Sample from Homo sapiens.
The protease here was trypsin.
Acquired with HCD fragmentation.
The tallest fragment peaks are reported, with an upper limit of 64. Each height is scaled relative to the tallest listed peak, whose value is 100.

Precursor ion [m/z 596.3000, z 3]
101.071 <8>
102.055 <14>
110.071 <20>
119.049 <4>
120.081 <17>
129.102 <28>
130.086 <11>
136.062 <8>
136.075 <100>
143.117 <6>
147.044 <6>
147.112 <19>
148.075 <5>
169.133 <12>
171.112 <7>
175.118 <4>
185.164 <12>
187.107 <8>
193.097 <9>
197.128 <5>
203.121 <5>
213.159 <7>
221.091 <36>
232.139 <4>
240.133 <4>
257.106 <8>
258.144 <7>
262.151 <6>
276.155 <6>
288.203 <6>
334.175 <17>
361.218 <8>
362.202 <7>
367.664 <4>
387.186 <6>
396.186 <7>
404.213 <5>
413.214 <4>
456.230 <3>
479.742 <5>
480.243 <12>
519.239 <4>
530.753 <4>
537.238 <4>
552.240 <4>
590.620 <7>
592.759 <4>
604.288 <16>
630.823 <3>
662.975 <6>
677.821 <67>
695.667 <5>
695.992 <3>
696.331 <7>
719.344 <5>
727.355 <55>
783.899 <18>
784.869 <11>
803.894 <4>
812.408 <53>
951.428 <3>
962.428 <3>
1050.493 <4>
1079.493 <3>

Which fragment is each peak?
101.071 [immonium Q] | 102.055 [immonium E] | 120.081 [immonium F] | 129.102 [y1-H2O] | 130.086 [y1-NH3] | 136.075 [immonium Y] | 143.117 [internal GL-CO] | 147.112 [y1] | 171.112 [internal GL] | 185.164 [internal LV-CO] | 193.097 [a2] | 213.159 [internal LV] | 221.091 [b2] | 258.144 [y2-H2O] | 276.155 [y2] | 334.175 [b3] | 387.186 [y3-NH3] | 404.213 [y3] | 519.239 [y4] | 530.753 [y8++] | 590.620 [p-NH3+++] | 604.288 [y9++] | 677.821 [y10++] | 727.355 [y11++] | 783.899 [y12++] | 803.894 [y13-NH3++] | 812.408 [y13++]

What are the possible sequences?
{"YGLVFFRQQEDQEK": "90%"}

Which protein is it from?
Msx2-interacting protein (SPEN, Q96T58), residues 378 to 391.

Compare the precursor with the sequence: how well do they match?
The calculated m/z is 596.2968, so the error is +5.4 ppm.

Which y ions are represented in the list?
y1, y2, y3, y4, y8, y9, y10, y11, y12 and y13.